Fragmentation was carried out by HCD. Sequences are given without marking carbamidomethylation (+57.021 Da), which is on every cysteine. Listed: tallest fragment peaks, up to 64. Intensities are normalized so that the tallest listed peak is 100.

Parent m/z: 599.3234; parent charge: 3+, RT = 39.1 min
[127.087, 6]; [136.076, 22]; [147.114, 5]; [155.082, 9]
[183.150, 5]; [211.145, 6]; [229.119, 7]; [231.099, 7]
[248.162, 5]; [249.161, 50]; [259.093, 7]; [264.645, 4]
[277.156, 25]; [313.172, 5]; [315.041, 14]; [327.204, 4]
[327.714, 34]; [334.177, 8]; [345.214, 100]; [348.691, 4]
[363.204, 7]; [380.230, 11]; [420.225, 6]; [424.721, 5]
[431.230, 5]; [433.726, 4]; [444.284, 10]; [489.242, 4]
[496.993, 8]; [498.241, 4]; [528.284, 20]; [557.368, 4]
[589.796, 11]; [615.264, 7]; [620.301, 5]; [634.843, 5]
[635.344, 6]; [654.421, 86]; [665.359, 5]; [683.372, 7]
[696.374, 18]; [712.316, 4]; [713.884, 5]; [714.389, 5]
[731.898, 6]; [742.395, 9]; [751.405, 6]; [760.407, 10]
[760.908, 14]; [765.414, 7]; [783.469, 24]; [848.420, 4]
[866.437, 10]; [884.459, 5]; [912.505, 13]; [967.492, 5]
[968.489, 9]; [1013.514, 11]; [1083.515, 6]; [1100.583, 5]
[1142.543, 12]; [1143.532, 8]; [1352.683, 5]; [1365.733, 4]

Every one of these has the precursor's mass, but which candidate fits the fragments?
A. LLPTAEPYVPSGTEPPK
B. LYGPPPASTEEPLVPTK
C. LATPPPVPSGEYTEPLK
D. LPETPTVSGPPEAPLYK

Answer: B

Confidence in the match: firm
Peaks accounted for: internal-GP-28 = 127.087, immonium Y = 136.076, y1 = 147.114, internal-GP = 155.082, internal-PL-28 = 183.150, internal-PL = 211.145, internal-TE = 231.099, y2 = 248.162, a2 = 249.161, internal-EE = 259.093, b2 = 277.156, y3-18 = 327.204, y6(2+) = 327.714, b3 = 334.177, y3 = 345.214, internal-PPPA = 363.204, b4 = 431.230, y4 = 444.284, b5 = 528.284, y5 = 557.368, internal-PASTEE = 615.264, y12(2+) = 634.843, y12(2+) iso1 = 635.344, y6 = 654.421, y13(2+) = 683.372, b7 = 696.374, y14(2+) = 731.898, y15-18(2+) = 751.405, y15(2+) = 760.407, y15(2+) iso1 = 760.908, y7 = 783.469, b9-18 = 866.437, b9 = 884.459, y8 = 912.505, y10 = 1100.583, b11 = 1142.543, b13 = 1352.683, y13 = 1365.733